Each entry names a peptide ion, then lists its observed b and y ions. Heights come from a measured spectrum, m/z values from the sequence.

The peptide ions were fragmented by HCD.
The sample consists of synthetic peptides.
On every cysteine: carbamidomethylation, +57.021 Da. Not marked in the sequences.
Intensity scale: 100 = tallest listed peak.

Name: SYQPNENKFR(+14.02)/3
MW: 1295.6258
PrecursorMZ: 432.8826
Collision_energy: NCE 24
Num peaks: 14
189.13 2 y1
251.10 12 b2
289.67 2 y4^2
336.20 4 y2
379.16 3 b3
411.22 7 y6^2
459.74 100 y7^2
464.30 2 y3
523.77 11 y8^2
578.34 3 y4
605.30 4 y9^2
707.38 4 y5
821.43 4 y6
918.48 3 y7

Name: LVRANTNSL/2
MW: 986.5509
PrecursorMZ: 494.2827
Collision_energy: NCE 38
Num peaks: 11
132.10 53 y1
213.16 14 b2
219.13 66 y2
369.26 37 b3
440.30 10 b4
554.34 53 b5
655.39 48 b6
769.43 100 b7
775.41 48 y7
856.46 28 b8
874.47 26 y8

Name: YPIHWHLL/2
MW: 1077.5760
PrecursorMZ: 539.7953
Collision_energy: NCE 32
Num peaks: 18
132.10 9 y1
245.19 30 y2
261.12 37 b2
353.20 28 y5^2
374.21 5 b3
382.24 48 y3
409.74 14 y6^2
417.71 58 b6^2
458.26 100 y7^2
474.25 21 b7^2
511.27 12 b4
568.32 35 y4
697.35 13 b5
705.38 66 y5
818.47 27 y6
834.40 52 b6
915.52 22 y7
947.49 2 b7

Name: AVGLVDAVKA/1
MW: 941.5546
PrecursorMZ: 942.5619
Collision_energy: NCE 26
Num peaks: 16
171.11 3 b2
218.15 14 y2
228.13 8 b3
317.22 4 y3
341.22 23 b4
388.26 15 y4
440.29 14 b5
503.28 23 y5
555.31 27 b6
602.35 8 y6
626.35 100 b7
715.43 3 y7
725.42 51 b8
772.46 13 y8
853.51 9 b9
871.52 5 y9

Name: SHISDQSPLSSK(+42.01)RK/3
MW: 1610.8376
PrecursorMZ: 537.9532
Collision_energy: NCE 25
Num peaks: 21
225.10 40 b2
324.20 1 y5^2
334.65 1 b6^2
338.18 15 b3
378.17 3 b7^2
425.21 2 b4
426.70 2 b8^2
429.26 13 y7^2
472.78 4 y8^2
526.75 1 b10^2
536.81 12 y9^2
540.24 5 b5
560.35 3 y4
594.32 5 y10^2
637.84 57 y11^2
647.38 10 y5
668.30 4 b6
694.38 100 y12^2
755.33 8 b7
760.47 3 y6
857.52 8 y7